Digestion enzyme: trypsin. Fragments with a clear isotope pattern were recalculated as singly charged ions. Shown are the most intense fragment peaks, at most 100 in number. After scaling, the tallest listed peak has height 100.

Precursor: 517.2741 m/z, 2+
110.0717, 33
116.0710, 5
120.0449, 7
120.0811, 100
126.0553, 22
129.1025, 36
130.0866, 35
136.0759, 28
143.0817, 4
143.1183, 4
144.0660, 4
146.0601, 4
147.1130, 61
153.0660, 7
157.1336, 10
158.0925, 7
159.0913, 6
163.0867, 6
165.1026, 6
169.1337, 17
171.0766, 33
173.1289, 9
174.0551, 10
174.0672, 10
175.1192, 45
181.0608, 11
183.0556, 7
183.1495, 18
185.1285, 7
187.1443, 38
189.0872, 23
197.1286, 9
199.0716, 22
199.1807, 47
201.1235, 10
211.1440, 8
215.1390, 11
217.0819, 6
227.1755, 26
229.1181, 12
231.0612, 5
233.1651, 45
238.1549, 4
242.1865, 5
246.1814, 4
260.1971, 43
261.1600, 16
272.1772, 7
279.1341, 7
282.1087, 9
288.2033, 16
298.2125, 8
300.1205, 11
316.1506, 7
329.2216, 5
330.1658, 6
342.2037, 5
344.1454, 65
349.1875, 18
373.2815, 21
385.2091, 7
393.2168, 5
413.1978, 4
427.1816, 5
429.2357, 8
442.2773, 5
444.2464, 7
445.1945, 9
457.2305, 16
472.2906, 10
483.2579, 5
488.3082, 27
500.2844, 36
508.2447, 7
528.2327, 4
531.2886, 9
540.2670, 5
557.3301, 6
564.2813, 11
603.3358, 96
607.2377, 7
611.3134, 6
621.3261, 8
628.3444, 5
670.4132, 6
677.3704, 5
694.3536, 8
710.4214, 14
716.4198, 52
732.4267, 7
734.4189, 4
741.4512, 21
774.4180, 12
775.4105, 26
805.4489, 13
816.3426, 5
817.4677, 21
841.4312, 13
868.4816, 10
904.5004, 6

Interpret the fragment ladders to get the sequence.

Converting the precursor at m/z 517.2741 (2+) to neutral mass gives 1032.534 Da.

y ions, from the C-terminus, starting at water plus a proton (19.018):
y1 147.1130: +128.0952 = K
y2 260.1971: +113.0841 = L/I
y3 373.2815: +113.0844 = L/I
y4 488.3082: +115.0267 = D
y5 603.3358: +115.0276 = D
y6 716.4198: +113.0840 = L/I
y7 817.4677: +101.0479 = T
y8 904.5004: +87.0327 = S
The gap from the last y ion to the whole peptide (MH+) is 129.04, which corresponds to E

The spectrum is assigned to ESTLDDLLK, calculated mass 1032.534 Da. Note that the steps do not separate L from I.

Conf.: confident, 99%
What each peak is: 129.1025 is y1-H2O; 130.0866 is y1-NH3; 147.1130 is y1; 189.0872 is a2; 199.0716 is b2-H2O; 217.0819 is b2; 242.1865 is y2-H2O; 260.1971 is y2; 300.1205 is b3-H2O; 330.1658 is internal TLD; 342.2037 is internal DLL; 344.1454 is internal LDD; 373.2815 is y3; 445.1945 is internal TLDD; 457.2305 is internal LDDL; 488.3082 is y4; 528.2327 is b5-H2O; 603.3358 is y5; 716.4198 is y6; 817.4677 is y7; 904.5004 is y8